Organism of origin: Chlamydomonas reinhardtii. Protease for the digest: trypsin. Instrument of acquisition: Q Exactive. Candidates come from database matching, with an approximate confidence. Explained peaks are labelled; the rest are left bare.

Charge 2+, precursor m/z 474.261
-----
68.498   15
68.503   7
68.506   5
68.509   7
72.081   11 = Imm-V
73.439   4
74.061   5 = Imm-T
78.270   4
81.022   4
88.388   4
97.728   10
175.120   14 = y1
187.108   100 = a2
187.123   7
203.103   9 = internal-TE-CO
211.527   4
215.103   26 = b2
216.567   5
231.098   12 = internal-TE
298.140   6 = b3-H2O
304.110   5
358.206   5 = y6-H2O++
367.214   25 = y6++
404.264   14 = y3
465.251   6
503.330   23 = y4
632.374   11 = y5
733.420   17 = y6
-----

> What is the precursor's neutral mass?
Subtract 1.00728 from the m/z and multiply the result by 2: 946.507 Da.

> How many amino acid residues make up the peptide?
Number of residues: 8.

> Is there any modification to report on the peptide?
No, none.

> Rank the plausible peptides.
DVTEVTKR (prob. 0.99)